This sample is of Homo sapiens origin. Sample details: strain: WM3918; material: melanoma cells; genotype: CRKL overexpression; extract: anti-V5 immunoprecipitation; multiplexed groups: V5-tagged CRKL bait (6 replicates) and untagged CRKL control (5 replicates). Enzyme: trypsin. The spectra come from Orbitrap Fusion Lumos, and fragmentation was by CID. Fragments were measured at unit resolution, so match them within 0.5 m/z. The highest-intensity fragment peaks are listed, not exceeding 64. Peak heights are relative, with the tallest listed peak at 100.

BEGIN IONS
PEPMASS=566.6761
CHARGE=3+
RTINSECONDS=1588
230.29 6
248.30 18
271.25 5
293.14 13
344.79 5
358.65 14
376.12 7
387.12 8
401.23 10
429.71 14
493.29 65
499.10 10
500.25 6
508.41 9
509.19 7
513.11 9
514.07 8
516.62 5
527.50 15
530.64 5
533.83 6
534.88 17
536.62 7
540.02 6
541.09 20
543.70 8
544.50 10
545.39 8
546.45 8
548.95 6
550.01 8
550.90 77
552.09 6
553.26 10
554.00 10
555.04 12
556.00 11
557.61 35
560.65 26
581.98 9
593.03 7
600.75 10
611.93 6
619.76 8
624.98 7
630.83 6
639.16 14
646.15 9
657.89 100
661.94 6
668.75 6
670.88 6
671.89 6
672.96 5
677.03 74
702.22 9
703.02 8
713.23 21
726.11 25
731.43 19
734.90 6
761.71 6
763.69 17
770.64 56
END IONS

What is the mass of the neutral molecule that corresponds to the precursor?
1697.006 Da, i.e. (m/z − 1.00728) × 3.

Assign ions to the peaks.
{"358.65": "b2++", "493.29": "b5++", "661.94": "b8++", "534.88": "b6-H2O++"}

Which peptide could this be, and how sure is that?
[TMT6plex]-K[TMT6plex]EPGDTVHK[TMT6plex] (fairly high)

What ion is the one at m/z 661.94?
That's b8++ at m/z 661.94, in other words the first 8 residues (KEPGDTVH), charge 2+.

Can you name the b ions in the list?
b2, b5 and b8.

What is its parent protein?
p21-activated protein kinase-interacting protein 1 (PAK1IP1, Q9NWT1), residues 332 to 340.

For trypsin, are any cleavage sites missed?
1, namely after K1.